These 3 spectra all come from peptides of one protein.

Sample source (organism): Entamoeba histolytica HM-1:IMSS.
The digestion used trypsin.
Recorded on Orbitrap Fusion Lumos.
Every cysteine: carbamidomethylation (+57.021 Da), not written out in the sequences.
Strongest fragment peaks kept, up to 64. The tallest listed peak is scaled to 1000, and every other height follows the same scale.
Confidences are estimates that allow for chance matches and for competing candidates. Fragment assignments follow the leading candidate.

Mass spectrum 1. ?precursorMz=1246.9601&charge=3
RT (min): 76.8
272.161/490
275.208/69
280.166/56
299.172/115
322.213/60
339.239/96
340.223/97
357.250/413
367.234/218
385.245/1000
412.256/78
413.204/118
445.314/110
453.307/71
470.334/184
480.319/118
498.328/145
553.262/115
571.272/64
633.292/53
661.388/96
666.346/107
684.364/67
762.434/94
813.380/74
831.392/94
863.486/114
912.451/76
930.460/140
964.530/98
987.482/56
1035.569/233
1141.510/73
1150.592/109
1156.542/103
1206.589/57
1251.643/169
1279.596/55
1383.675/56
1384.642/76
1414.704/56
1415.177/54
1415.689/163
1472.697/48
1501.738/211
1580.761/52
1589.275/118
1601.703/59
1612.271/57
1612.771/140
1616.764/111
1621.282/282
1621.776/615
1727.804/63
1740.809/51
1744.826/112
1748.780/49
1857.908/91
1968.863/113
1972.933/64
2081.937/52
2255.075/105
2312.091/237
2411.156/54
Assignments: 275.21 is y_2 +KK | 445.31 is y_4 +GL | 661.39 is y_6 +SE | 762.43 is y_7 +T | 863.49 is y_8 +T | 964.53 is y_9 +T | 1035.57 is y_10 +A | 1150.59 is y_11 +D | 1251.64 is y_12 +T | 1414.70 is y_13 +Y | 1501.74 is y_14 +S | 1616.76 is y_15 +D | 1744.83 is y_16 +Q | 1857.91 is y_17 +I | 1972.93 is y_18 +D | 2255.08 is y_21 +PNA | 2312.09 is y_22 +G | 1156.54 is y_22++ | 2411.16 is y_23 +V | 1279.60 is y_24++ +M(ox) | 1415.18 is y_27++ +GTI | 1472.70 is y_28++ +D | 1621.28 is y_31++ +PTV | 272.16 is b_3 +GTL | 385.25 is b_4 +I | 498.33 is b_5 +I | 1727.80 is y_16-NH3 | 1589.28 is y_31-CH4SO++ | 1612.27 is y_31-H2O++ | 1612.77 is y_31-NH3++ | 367.23 is b_4-H2O | 480.32 is b_5-H2O | 357.25 is a_4 | 470.33 is a_5 | 413.20 is internal-PTVD | 571.27 is internal-PTVDGT | 1415.69 is y_27++ iso1 | 1621.78 is y_31++ iso1
Assignment: GTLIIPTVDGTIM(ox)VGPNADIQDSYTDATTTSEGLKK [0.98]

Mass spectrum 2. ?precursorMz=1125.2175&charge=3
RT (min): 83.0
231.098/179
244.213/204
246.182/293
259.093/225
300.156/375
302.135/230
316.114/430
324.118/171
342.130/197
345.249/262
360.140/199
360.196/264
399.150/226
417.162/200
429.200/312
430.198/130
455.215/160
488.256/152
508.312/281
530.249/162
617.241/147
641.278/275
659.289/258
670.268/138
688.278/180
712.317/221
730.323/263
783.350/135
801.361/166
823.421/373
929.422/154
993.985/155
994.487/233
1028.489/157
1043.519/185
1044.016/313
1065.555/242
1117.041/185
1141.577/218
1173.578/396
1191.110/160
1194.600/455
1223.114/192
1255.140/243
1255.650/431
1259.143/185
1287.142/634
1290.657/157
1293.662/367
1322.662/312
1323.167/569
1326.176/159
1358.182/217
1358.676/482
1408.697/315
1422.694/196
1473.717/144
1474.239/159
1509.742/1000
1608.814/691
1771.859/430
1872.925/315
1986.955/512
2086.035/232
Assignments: 246.18 is y_2 +VK | 345.25 is y_3 +V | 508.31 is y_4 +Y | 823.42 is y_7 +GEE | 1065.56 is y_9 +NK | 1194.60 is y_10 +E | 1293.66 is y_11 +V | 1408.70 is y_12 +D | 1509.74 is y_13 +T | 1608.81 is y_14 +V | 1771.86 is y_15 +Y | 1872.93 is y_16 +T | 1986.96 is y_17 +N | 993.99 is y_17++ | 2086.04 is y_18 +V | 1043.52 is y_18++ | 1117.04 is y_19++ +M(ox) | 1173.58 is y_20++ +L | 1223.11 is y_21++ +V | 1287.14 is y_23++ +GA | 1322.66 is y_24++ +A | 1358.18 is y_25++ +A | 1422.69 is y_26++ +E | 300.16 is b_3 +LGE | 429.20 is b_4 +E | 530.25 is b_5 +T | 659.29 is b_6 +E | 730.32 is b_7 +A | 801.36 is b_8 +A | 929.42 is b_10 +GA | 1028.49 is b_11 +V | 1141.58 is b_12 +L | 1191.11 is y_21-CH4SO++ | 1255.14 is y_23-CH4SO++ | 1290.66 is y_24-CH4SO++ | 1326.18 is y_25-CH4SO++ | 641.28 is b_6-H2O | 712.32 is b_7-H2O | 783.35 is b_8-H2O | 231.10 is internal-ET | 259.09 is internal-EE | 302.14 is internal-TEA | 316.11 is internal-GEE | 342.13 is internal-EET-H2O | 360.14 is internal-EET | 360.20 is internal-VLM(ox) | 417.16 is internal-GEET | 994.49 is y_17++ iso1 | 1044.02 is y_18++ iso1 | 1255.65 is y_23-CH4SO++ iso1 | 1323.17 is y_24++ iso1 | 1358.68 is y_25++ iso1
Assignment: LGEETEAAGAVLM(ox)VNTYVTDVENKGEEYVVK [0.99]

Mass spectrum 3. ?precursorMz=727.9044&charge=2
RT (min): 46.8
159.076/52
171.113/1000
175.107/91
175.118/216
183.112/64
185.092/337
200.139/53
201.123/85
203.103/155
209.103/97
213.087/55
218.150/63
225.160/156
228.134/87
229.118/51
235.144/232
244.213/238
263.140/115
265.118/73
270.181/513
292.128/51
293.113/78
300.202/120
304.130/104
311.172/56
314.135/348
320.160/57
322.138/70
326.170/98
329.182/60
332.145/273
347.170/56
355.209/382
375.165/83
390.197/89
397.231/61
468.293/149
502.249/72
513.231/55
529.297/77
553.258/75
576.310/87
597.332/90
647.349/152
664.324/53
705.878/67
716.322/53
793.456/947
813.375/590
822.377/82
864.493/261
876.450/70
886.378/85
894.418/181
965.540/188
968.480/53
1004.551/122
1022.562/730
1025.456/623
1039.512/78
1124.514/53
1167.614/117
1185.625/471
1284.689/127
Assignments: 218.15 is y_2 +AK | 355.21 is y_3 +H | 468.29 is y_4 +I | 597.33 is y_5 +E | 793.46 is y_7 +PV | 397.23 is y_7++ | 864.49 is y_8 +A | 965.54 is y_9 +T | 1022.56 is y_10 +G | 1185.63 is y_11 +Y | 1284.69 is y_12 +V | 171.11 is b_2 +AV | 270.18 is b_3 +V | 200.14 is y_2-H2O | 201.12 is y_2-NH3 | 1004.55 is y_10-H2O | 1167.61 is y_11-H2O | 159.08 is internal-GT | 209.10 is internal-HA | 229.12 is internal-VE | 235.14 is internal-VY-CO | 263.14 is internal-VY | 304.13 is internal-YGT-H2O | 320.16 is internal-VYG | 322.14 is internal-YGT | 326.17 is internal-PVE | 576.31 is internal-PVEIH | 647.35 is internal-PVEIHA
Assignment: AVVYGTAPVEIHAK [0.99]

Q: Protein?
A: NAD(FAD)-dependent dehydrogenase, putative (EHI_099700, C4M6H3).

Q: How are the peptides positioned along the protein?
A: GTLIIPTVDGTIMVGPNADIQDSYTDATTTSEGLKK (253-288), LGEETEAAGAVLMVNTYVTDVENKGEEYVVK (584-614), AVVYGTAPVEIHAK (615-628).

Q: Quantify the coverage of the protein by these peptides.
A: The covered part amounts to 81 of 1066 residues (8%).